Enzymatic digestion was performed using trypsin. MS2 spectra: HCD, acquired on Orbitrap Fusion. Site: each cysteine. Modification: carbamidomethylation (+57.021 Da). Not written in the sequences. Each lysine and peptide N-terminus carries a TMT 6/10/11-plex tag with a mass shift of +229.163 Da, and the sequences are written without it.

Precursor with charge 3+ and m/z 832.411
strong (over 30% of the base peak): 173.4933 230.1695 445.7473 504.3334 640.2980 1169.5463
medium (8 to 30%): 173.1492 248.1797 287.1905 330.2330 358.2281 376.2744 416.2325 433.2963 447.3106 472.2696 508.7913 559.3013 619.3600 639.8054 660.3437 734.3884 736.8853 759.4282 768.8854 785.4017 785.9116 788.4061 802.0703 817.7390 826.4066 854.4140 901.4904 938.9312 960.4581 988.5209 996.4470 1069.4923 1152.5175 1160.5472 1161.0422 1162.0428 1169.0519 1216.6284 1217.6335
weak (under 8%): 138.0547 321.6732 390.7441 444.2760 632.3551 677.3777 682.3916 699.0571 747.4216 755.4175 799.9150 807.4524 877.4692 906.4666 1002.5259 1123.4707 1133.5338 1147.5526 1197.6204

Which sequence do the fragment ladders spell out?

Precursor: m/z 832.411; charge: 3+; neutral mass: 2494.211 Da.

y series (read from the C-terminus; start 19.018, water plus a proton):
y1 376.2744: +357.2566 = K(+229.16)
y2 433.2963: +57.0219 = G
y3 504.3334: +71.0371 = A
y4 619.3600: +115.0266 = D
y5 734.3884: +115.0284 = perhaps D
From the final y ion to the full peptide (MH+): 1760.83 = a stretch of undetermined residues

Series: b; read from: N-terminus; start: a proton (1.007):
b1 287.1905: +286.1832 = G with the terminal +229.16
b2 358.2281: +71.0376 = A
b3 472.2696: +114.0415 = N
b4 559.3013: +87.0317 = S
b5 660.3437: +101.0424 = T
b6 788.4061: +128.0624 = Q
b7 901.4904: +113.0843 = L/I
b8 988.5209: +87.0305 = S
b10 1216.6284: +228.1075 = possibly D + L/I, or E + V, or M + P (order not shown)

Joining the ladders at b 1216.6284 and y 734.3884: 545.21 = a stretch of undetermined residues

The steps fix GANSTQLS<gap 228.1075><gap 545.21><gap 115.0284>DAGK, where a mass stands for residues that they leave open. Leu and Ile weigh the same, so both are written L.

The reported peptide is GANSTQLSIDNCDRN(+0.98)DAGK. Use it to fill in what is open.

228.1075: ID, 228.111 by calculation
545.21: NC(+57.02)DR, 545.202 by calculation
115.0284: N(+0.98), 115.027 by calculation
Calculated mass 2494.212 Da; observed 2494.211 Da.

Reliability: 0.98
Ion assignments: 230.1695 (whole tag), 287.1905 (b(1)), 330.2330 (a(2)), 358.2281 (b(2)), 376.2744 (y(1)), 433.2963 (y(2)), 444.2760 (a(3)), 445.7473 (y(6)^2), 472.2696 (b(3)), 504.3334 (y(3)), 559.3013 (b(4)), 619.3600 (y(4)), 632.3551 (a(5)), 640.2980 (y(9)^2), 660.3437 (b(5)), 734.3884 (y(5)), 788.4061 (b(6)), 826.4066 (precursor-H2O^3), 854.4140 (y(13)^2), 901.4904 (b(7)), 938.9312 (b(15)^2), 960.4581 (y(15)-NH3^2), 988.5209 (b(8)), 996.4470 (b(16)^2), 1069.4923 (y(17)^2), 1216.6284 (b(10)), 1217.6335 (b(10)+i)